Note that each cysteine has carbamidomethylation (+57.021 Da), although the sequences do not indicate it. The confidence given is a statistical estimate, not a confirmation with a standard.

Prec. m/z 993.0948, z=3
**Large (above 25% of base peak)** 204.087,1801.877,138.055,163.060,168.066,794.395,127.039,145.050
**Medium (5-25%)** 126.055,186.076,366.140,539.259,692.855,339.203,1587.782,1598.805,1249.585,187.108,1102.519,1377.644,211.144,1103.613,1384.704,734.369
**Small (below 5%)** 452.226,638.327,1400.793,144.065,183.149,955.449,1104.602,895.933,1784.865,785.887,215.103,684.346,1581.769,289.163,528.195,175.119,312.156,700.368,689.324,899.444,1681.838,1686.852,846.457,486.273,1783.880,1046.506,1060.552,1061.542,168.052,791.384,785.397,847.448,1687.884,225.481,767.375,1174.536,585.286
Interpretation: DVPLQFFN(+1378.48)VSYNR
Confidence in the match: 0.90
Mass error: -0.7 ppm
Explained intensity: 62%
Bond coverage: 9 of 12
Observed mass: 2976.263 Da
Residues whose order the peaks leave open: D1-V2, L4-Q5, F7-N8
Assignments:
HexNAc fragment oxonium: 138.055
HexNAc fragment oxonium: 144.065
HexNAc-2H2O oxonium: 168.066
y1: 175.119
internal PL-CO: 183.149
HexNAc-H2O oxonium: 186.076
a2: 187.108
HexNAc oxonium: 204.087
internal PL: 211.144
b2: 215.103
y2: 289.163
b3: 312.156
internal PLQ: 339.203
HexHexNAc oxonium: 366.140
y3: 452.226
internal PLQF: 486.273
Hex2HexNAc oxonium: 528.195
y4: 539.259
y5: 638.327
y11-NH3++: 684.346
y11++: 692.855
b6: 700.368
y7: 899.444
y8: 1046.506
b9: 1060.552
y11: 1384.704
Y0: 1598.805
Y1: 1801.877

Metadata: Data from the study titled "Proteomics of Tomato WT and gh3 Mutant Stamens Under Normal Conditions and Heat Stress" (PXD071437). Organism of origin: Solanum lycopersicum. Experimental condition: strain: Micro-Tom; material: stamens from 10 mm floral buds. The enzyme used for digestion was trypsin. Instrument = Q Exactive.